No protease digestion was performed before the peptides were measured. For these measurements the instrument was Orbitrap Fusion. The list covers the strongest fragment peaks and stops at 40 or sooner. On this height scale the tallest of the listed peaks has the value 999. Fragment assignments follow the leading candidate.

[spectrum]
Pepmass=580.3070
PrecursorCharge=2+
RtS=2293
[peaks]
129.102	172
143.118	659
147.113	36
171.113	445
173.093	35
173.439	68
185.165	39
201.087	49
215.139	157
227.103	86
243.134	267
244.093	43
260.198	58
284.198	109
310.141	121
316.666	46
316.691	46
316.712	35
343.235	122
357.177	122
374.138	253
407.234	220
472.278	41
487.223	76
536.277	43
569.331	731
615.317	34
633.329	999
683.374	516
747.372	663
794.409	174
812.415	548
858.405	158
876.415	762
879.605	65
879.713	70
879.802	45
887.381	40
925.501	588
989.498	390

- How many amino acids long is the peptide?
  Length: 10 residues.

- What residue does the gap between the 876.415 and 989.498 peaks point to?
  It works out to 113.083, which fits leucine or isoleucine (L/I) (residue mass 113.084).

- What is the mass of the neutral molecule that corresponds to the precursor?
  By the relation M = (m/z − 1.00728) × 2, M is 1158.599 Da.

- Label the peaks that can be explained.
  129.102 is y1-H2O; 143.118 is a2; 147.113 is y1; 171.113 is b2; 215.139 is int(IE-CO); 227.103 is int(PE); 243.134 is int(IE); 244.093 is int(EN); 260.198 is y2; 284.198 is b3; 343.235 is y3-CH4SO; 357.177 is int(IEN); 374.138 is int(PEM[Oxidation]); 407.234 is y3; 472.278 is y4-CH4SO; 487.223 is int(PEM[Oxidation]L); 536.277 is y4; 569.331 is y5-CH4SO; 615.317 is y5-H2O; 633.329 is y5; 683.374 is y6-CH4SO; 747.372 is y6; 812.415 is y7-CH4SO; 858.405 is y7-H2O; 876.415 is y7; 925.501 is y8-CH4SO; 989.498 is y8

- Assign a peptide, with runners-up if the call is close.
  1) AVIENPEM[Oxidation]LK (99%)

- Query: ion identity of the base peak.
  The ion y5 accounts for m/z 633.329: the last 5 residues (PEMLK), charge 1+.

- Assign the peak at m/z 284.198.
  The peak at m/z 284.198 is the ion b3, which here means the first 3 residues (AVI), charge 1+.

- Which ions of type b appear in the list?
  b2 and b3.

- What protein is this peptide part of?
  Protein HIRA (HIRA, P54198), residues 394 to 403.